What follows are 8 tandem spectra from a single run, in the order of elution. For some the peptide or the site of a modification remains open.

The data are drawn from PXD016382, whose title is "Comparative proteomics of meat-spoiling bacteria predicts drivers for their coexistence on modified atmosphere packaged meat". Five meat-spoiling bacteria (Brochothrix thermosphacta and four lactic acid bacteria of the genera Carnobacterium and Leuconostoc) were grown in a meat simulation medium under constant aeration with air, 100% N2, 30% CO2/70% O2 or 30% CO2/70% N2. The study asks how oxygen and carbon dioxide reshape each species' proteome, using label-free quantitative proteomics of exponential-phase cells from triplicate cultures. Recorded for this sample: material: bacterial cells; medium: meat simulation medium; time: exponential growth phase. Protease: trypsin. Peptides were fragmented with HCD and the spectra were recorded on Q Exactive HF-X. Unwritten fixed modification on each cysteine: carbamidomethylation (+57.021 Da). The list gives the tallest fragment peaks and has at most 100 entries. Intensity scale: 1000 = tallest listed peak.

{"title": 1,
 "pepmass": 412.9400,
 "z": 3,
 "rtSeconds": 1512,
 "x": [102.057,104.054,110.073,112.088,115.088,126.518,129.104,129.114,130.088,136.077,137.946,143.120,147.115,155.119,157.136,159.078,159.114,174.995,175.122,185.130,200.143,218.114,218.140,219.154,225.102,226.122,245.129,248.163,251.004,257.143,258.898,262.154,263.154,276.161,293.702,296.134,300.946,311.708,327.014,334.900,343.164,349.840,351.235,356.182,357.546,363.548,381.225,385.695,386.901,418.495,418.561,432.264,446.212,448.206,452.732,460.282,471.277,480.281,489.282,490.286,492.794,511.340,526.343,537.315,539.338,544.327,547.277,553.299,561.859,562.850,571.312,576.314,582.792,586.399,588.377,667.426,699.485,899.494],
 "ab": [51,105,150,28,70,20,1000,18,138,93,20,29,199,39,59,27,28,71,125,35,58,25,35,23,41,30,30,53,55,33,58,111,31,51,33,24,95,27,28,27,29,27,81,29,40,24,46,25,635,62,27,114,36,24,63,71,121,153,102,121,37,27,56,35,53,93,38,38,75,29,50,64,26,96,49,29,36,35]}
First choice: LASHKLPIKTK at M+1
Posterior probability: 99%
Modifications: none
Matched intensity: 34%
Backbone bonds with an ion: 6 of 10
From protein: Large ribosomal subunit protein uL16 (rplP, A0A1D2KCY3)
Position in protein: 120-130
Assigned peaks:
ion	m/z
y1	147.115
y2	248.163
y5	586.399
y5++	293.702
y6	699.485
y9++	526.343
y10++	561.859
b2	185.130
b5	537.315
y1-H2O	129.104
y1-NH3	130.088
a2	157.136
imm(H)	110.073

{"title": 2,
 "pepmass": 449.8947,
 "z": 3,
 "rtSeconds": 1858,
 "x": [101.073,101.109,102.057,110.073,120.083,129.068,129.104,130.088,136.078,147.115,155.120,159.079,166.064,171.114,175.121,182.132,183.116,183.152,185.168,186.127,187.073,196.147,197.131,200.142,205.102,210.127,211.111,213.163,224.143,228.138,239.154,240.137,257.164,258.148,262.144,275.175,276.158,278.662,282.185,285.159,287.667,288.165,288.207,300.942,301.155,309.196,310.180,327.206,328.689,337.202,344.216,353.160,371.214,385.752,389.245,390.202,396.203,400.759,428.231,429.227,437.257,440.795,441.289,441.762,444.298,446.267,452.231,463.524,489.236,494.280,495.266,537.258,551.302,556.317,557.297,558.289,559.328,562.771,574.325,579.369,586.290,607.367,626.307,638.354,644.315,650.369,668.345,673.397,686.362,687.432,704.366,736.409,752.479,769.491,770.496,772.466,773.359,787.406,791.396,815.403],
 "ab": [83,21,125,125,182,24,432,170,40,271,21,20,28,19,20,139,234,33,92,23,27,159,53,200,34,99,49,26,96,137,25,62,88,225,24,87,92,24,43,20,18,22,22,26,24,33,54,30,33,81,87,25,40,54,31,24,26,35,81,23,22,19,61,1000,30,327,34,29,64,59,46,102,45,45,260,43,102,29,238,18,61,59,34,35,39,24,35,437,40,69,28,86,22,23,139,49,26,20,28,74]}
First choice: not identified

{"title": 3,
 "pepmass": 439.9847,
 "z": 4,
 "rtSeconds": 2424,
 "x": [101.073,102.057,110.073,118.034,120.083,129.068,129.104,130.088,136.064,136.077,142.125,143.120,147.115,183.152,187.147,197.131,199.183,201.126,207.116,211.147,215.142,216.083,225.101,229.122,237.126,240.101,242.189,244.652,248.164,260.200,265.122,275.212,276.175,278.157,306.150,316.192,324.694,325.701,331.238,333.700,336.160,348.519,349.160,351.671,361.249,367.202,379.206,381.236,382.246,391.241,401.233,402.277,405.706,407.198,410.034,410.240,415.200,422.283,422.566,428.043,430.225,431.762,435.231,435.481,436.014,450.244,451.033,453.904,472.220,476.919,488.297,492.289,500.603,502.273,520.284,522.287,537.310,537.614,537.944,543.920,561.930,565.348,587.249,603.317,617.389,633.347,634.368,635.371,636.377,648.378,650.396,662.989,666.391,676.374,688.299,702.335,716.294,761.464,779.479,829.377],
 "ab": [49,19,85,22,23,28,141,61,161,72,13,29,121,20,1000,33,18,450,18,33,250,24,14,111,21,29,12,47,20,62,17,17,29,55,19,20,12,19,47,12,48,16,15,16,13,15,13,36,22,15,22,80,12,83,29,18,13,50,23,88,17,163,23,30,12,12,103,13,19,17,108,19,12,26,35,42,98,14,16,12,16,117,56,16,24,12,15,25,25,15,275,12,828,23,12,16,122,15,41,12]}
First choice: QQAYSHLLIHDAMTK at M+1
Posterior probability: 85%
Modifications: none
Matched intensity: 12%
Backbone bonds with an ion: 8 of 14
Assigned peaks:
ion	m/z
y1	147.115
y2	248.164
y3	379.206
y4	450.244
y6	702.335
y6++	351.671
y11++	633.347
y11+++	422.566
y12+++	476.919
y13+++	500.603
y1-H2O	129.104
y1-NH3	130.088
b2-NH3	240.101
b6-H2O++	349.160
b7-H2O++	405.706
a1	101.073
precursor-H2O++++	435.231
imm(H)	110.073
imm(Y)	136.077
precursor-H2O++++ M+1	435.481

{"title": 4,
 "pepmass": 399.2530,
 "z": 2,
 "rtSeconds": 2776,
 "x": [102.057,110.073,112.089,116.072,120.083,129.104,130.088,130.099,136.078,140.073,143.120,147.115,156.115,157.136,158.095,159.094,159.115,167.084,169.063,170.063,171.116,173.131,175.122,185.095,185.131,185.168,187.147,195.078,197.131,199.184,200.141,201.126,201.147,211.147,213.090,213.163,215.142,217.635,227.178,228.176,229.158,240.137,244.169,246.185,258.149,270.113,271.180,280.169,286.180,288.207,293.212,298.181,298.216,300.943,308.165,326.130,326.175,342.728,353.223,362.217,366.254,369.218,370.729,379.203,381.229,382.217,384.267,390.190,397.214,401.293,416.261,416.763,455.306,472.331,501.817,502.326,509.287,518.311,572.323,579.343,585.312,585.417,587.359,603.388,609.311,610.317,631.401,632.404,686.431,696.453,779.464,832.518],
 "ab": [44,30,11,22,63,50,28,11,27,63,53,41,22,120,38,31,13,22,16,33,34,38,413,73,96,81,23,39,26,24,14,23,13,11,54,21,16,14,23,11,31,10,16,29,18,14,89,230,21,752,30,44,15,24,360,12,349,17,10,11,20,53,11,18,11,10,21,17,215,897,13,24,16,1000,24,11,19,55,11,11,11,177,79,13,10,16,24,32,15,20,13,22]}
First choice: ET[Dehydrated]LALLR
Posterior probability: 60%
Also possible: E[Dehydrated]TLALLR (30%)
Positional isomers that this scan does not fully resolve.
Assigned peaks (top candidate):
ion	m/z
y1	175.122
y2	288.207
y3	401.293
y4	472.331
y5	585.417
y5++	293.212
b2	213.090
b3	326.175
b4	397.214
y1-NH3	158.095
y2-NH3	271.180
y3-NH3	384.267
y4-NH3	455.306
b2-H2O	195.078
b3-H2O	308.165
b4-H2O	379.203
a1	102.057
a2	185.095
a3	298.181
a4	369.218
internal LA-CO	157.136
internal LA	185.131
internal T[Dehydrated]L	197.131
internal LL-CO	199.184
internal LL	227.178
internal LAL	298.216
imm(R-NH3)	112.089

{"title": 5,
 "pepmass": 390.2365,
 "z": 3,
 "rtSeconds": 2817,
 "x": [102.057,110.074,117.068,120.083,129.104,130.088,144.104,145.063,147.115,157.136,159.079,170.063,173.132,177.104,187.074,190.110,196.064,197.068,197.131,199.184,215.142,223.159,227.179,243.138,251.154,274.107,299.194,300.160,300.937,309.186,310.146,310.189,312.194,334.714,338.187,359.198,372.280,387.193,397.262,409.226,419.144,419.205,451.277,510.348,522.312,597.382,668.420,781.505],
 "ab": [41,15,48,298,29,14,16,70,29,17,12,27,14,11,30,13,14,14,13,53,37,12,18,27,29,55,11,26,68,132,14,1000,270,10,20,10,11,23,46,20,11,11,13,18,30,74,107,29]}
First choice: SGELLASIHIK at M+1
Posterior probability: 99%
Modifications: none
Matched intensity: 22%
Backbone bonds with an ion: 8 of 10
From protein: Methionine aminopeptidase (mapA, A0A2X0QEF2)
Position in protein: 19-29
Assigned peaks:
ion	m/z
y1	147.115
y3	397.262
y4	510.348
y5	597.382
y5++	299.194
y6	668.420
y6++	334.714
y7	781.505
b2	145.063
b3	274.107
b4	387.193
y1-H2O	129.104
y1-NH3	130.088
a2	117.068
a4	359.198
imm(E)	102.057
imm(H)	110.074

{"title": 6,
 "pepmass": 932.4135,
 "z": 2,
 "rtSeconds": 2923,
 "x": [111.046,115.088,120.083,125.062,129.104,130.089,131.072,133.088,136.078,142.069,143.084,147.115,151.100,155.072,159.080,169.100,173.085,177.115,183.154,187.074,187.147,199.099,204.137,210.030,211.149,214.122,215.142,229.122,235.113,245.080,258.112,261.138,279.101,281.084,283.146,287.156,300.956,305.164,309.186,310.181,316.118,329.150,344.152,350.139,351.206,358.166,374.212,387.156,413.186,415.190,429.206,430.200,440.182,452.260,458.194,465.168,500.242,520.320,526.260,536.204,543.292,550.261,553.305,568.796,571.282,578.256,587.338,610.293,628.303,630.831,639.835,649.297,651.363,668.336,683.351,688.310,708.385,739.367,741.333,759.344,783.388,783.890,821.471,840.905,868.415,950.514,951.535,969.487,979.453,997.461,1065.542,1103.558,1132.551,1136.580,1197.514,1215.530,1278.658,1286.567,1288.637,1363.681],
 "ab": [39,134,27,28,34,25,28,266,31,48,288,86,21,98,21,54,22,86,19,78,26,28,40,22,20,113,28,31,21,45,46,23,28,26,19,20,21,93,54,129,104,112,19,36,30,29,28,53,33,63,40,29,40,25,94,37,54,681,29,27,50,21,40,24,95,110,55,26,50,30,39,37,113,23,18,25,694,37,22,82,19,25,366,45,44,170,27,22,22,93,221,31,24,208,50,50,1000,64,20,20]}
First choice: ADIDYAW[Dioxidation]EEADTTFGK
Posterior probability: 40%
Assigned peaks:
ion	m/z
y1	147.115
y2	204.137
y3	351.206
y4	452.260
y5	553.305
y6	668.336
y7	739.367
y8	868.415
y9	997.461
y10	1215.530
y11	1286.567
b2	187.074
b4	415.190
b5	578.256
b6	649.297
y1-H2O	129.104
y1-NH3	130.089
y9-H2O	979.453
y10-H2O	1197.514
a2	159.080
a5	550.261
imm(F)	120.083
imm(Y)	136.078

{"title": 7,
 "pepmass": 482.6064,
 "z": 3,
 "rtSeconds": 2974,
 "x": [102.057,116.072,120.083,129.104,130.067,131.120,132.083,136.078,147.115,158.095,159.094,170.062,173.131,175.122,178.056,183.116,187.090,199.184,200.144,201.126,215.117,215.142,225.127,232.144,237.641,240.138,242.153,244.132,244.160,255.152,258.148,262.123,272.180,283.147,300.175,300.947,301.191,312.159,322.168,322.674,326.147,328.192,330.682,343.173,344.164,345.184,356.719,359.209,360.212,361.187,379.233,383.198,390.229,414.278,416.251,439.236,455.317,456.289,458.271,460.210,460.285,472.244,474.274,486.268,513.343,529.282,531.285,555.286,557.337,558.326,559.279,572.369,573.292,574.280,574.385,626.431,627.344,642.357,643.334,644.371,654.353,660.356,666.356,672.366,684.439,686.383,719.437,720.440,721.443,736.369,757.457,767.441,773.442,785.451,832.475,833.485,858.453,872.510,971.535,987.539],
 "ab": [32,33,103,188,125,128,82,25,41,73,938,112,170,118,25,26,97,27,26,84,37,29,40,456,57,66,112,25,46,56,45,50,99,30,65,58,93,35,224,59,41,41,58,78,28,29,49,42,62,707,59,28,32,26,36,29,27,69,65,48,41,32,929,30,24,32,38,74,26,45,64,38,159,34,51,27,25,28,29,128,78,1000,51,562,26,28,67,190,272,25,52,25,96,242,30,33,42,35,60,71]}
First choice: LSEKDVIWLEGR at M+1
Posterior probability: 99%
Modifications: none
Matched intensity: 69%
Backbone bonds with an ion: 11 of 11
From protein: Corrinoid adenosyltransferase (pduO, A0A1D2KHX5)
Position in protein: 84-95
Assigned peaks:
ion	m/z
y1	175.122
y2	232.144
y3	361.187
y4	474.274
y4++	237.641
y5	660.356
y5++	330.682
y6	773.442
y7	872.510
y8	987.539
y9++	558.326
y11++	666.356
b2	201.126
b4	458.271
b5	573.292
b6	672.366
b7	785.451
b8	971.535
b8++	486.268
y1-NH3	158.095
y2-NH3	215.117
y3-NH3	344.164
y5-NH3	643.334
y5-NH3++	322.168
b2-H2O	183.116
b3-H2O	312.159
b5-H2O	555.286
b6-H2O	654.353
b7-H2O	767.441
a2	173.131
a6	644.371
a7	757.457
internal EK-H2O	240.138
internal KD	244.132
internal EK	258.148
internal IW-CO	272.180
internal IW	300.175
internal DVI	328.192
internal SEK	345.184
internal KDVI	456.289
internal SEKD	460.210
internal EKDV	472.244
imm(E)	102.057
imm(W)	159.094

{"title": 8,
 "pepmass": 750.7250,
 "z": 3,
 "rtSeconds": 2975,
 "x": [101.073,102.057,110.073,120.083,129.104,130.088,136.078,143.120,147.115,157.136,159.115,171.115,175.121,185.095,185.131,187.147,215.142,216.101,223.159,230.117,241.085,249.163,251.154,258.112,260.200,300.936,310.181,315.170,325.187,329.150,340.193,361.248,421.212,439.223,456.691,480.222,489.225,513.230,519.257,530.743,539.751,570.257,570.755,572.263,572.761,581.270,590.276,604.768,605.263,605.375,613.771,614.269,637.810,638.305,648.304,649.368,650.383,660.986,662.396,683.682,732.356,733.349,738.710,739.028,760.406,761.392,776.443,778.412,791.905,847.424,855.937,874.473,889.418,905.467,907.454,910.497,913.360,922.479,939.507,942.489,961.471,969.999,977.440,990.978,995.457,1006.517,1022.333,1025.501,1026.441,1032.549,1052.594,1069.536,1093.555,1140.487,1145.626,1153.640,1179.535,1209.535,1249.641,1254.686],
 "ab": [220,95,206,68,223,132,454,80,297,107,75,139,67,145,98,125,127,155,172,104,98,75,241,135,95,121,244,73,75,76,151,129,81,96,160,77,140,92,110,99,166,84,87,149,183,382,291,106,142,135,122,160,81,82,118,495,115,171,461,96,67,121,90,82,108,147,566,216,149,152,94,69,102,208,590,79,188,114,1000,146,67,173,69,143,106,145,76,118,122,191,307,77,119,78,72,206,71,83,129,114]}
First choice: QGDKYGTSSATTLYNGPFTLK at M+1
Posterior probability: 99%
Modifications: none
Matched intensity: 34%
Backbone bonds with an ion: 10 of 20
Assigned peaks:
ion	m/z
y1	147.115
y2	260.200
y3	361.248
y5	605.375
y6	662.396
y7	776.443
y8	939.507
y9	1052.594
y10	1153.640
y11	1254.686
b10	995.457
y1-H2O	129.104
y1-NH3	130.088
y8-NH3	922.479
b10-H2O	977.440
b10-H2O++	489.225
b11-H2O++	539.751
b12-H2O	1179.535
b12-H2O++	590.276
a1	101.073
imm(F)	120.083
imm(Y)	136.078